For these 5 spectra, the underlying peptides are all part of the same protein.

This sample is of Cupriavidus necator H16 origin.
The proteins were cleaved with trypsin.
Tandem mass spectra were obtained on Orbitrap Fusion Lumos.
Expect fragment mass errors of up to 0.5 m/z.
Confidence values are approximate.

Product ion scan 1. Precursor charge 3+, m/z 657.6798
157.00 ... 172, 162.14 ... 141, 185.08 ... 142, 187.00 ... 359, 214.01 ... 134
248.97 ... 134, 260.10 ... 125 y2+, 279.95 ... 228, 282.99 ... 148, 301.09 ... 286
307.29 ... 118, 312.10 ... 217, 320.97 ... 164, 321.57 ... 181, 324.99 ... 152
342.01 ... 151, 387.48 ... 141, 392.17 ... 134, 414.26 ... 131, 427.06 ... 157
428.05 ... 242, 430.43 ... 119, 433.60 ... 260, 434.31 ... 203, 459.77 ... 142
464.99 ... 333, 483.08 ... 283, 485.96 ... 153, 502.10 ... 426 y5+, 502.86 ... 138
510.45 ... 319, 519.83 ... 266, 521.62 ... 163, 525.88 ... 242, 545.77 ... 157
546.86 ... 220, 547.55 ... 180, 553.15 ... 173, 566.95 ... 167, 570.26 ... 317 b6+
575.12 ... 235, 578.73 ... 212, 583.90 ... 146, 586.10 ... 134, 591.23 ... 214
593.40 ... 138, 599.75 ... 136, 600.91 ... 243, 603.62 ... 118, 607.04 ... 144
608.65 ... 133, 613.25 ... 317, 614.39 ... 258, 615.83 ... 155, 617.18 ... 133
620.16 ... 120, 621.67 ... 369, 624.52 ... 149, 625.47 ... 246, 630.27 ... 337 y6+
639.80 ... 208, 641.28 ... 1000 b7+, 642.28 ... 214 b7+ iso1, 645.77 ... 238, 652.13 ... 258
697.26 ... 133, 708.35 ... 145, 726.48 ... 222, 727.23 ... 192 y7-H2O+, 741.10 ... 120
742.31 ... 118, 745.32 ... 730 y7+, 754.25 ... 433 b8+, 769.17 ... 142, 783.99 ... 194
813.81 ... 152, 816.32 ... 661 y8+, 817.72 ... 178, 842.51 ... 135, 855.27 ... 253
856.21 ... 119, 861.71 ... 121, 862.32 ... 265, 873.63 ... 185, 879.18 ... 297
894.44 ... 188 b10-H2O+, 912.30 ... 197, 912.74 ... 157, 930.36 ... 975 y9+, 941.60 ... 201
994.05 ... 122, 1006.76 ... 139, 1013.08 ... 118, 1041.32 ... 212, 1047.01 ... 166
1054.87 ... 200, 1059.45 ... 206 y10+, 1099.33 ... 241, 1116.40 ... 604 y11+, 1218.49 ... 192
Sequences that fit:
- ARAAISALTGENADQNAGIK - 99%

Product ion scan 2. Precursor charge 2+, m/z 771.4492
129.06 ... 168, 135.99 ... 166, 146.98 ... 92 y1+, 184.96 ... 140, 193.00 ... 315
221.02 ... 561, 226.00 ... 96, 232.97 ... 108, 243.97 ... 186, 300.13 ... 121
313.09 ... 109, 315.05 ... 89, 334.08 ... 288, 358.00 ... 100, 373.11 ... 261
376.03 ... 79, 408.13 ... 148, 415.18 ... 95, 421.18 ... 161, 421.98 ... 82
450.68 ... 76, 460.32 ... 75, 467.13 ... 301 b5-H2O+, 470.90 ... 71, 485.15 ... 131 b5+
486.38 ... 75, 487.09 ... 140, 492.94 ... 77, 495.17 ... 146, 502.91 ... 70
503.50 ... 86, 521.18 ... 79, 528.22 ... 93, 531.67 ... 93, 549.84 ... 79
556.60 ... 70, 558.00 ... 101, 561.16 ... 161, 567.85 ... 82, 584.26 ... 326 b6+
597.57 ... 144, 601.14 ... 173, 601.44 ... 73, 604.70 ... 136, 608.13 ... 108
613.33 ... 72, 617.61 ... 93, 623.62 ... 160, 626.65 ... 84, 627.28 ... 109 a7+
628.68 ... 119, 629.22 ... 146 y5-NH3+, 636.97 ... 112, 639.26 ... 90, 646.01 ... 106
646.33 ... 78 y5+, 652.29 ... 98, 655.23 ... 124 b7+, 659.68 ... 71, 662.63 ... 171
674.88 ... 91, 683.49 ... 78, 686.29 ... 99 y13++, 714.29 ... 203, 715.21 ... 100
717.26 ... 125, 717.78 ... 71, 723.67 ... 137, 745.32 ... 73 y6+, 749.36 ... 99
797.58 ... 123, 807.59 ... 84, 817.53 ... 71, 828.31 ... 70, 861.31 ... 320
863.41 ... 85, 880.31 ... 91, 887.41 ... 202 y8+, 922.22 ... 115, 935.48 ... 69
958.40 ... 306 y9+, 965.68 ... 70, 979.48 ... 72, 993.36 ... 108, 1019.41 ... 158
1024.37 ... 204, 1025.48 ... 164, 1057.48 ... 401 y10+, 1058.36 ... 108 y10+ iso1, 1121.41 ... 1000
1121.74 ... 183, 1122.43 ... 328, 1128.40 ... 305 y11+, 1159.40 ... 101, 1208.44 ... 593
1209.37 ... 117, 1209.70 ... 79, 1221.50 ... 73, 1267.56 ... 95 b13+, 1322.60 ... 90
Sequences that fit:
- GIDKAVAAAVEELKK - 99%

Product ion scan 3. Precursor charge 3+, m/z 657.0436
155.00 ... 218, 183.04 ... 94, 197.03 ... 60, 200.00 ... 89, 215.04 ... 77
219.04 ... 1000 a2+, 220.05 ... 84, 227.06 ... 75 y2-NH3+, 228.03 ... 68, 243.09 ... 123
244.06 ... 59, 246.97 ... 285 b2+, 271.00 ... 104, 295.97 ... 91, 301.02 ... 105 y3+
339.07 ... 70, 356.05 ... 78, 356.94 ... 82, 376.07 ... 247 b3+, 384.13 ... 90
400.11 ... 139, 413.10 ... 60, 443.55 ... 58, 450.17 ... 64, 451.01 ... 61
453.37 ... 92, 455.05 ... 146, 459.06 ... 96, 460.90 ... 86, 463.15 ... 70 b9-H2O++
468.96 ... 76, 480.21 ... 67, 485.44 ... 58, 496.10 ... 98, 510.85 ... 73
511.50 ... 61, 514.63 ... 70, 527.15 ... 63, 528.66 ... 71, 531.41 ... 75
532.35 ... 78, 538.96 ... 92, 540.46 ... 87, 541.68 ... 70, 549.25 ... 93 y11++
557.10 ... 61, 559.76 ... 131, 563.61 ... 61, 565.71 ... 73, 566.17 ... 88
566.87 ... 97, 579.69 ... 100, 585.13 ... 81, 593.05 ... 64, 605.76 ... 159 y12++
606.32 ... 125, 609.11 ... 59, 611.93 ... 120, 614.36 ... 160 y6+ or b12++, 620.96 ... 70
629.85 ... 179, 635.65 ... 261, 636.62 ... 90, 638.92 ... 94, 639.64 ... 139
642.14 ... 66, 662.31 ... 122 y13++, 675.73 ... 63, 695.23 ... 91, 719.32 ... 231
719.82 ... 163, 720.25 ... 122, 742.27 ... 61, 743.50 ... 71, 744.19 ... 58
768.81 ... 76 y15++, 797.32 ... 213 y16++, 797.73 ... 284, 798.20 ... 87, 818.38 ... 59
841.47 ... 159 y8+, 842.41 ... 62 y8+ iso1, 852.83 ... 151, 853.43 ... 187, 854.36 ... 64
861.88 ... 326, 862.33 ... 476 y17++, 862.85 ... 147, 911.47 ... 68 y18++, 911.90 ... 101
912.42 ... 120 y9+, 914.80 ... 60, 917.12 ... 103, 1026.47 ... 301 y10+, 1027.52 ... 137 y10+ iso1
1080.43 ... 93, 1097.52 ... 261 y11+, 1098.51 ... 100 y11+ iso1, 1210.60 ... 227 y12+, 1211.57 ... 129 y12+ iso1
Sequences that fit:
- M(+15.99)VEGVNILANAVKVTLGPK - 99%

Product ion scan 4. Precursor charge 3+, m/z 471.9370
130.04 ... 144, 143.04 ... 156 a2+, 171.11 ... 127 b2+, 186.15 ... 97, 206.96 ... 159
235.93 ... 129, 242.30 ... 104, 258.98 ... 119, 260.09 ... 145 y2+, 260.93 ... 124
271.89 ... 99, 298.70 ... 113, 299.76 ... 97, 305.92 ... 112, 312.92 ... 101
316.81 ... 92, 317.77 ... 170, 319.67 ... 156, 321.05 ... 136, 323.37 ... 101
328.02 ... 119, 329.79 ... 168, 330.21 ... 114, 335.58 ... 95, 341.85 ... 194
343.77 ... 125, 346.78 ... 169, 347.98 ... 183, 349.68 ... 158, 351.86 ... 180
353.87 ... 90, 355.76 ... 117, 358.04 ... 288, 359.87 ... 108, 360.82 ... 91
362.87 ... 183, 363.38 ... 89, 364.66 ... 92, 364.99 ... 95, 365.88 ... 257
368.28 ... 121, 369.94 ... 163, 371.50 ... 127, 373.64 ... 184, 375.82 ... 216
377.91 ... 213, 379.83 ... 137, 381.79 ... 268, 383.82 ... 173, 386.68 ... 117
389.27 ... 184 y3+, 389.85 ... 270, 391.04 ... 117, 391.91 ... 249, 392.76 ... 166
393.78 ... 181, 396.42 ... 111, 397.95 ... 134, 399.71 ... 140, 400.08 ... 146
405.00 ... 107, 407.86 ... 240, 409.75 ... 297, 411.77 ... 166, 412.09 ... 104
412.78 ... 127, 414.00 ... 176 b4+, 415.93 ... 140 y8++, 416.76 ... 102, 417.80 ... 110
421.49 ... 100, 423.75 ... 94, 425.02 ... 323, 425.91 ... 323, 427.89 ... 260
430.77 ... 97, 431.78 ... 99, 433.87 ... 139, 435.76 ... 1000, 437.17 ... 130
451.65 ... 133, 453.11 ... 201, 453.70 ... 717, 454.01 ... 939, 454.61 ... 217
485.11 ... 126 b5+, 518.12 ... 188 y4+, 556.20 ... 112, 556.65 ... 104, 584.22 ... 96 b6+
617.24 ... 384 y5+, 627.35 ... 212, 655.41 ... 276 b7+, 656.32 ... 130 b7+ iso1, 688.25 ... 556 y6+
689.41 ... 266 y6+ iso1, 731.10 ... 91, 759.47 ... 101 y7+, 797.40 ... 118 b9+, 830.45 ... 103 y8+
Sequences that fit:
- GIDKAVAAAVEELK - 99%

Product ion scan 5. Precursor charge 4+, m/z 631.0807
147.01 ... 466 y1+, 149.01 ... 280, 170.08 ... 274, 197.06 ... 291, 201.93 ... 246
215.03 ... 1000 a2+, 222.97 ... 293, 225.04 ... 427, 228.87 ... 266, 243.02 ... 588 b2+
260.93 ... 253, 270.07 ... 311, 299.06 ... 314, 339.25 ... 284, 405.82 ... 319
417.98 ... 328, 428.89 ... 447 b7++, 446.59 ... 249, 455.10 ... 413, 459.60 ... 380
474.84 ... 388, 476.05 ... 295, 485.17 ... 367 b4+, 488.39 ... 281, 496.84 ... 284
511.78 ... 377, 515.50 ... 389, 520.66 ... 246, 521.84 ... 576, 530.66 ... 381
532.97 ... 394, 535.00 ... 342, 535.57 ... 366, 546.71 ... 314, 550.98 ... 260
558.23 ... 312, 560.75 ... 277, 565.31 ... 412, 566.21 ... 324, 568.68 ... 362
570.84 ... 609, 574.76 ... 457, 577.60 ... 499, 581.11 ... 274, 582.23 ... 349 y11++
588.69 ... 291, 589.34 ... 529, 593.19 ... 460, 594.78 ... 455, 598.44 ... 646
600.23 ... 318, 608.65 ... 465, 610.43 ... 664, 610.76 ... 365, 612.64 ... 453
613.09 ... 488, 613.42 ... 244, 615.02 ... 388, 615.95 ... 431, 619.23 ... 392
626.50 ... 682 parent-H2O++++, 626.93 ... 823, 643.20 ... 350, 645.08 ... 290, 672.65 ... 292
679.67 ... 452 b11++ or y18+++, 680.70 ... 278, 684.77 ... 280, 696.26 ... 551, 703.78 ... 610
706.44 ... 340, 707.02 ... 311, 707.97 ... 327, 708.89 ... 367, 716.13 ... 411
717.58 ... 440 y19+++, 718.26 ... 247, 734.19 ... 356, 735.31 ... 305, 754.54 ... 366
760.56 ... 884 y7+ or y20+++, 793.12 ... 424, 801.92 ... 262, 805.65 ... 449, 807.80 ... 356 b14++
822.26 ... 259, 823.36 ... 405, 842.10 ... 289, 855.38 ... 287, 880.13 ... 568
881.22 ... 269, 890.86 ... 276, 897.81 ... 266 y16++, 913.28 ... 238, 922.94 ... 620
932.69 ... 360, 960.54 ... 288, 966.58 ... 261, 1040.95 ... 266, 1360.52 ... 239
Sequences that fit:
- EIELKDKLQNM(+15.99)GAQM(+15.99)VKEVASK - 95%

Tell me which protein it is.
Chaperonin GroEL (groEL, Q0KDR7).

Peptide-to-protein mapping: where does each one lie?
MVEGVNILANAVKVTLGPK (16-34), EIELKDKLQNMGAQMVKEVASK (59-80), GIDKAVAAAVEELK (119-132), GIDKAVAAAVEELKK (119-133), ARAAISALTGENADQNAGIK (422-441).

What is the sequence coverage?
Coverage = 76/547 residues = 14%.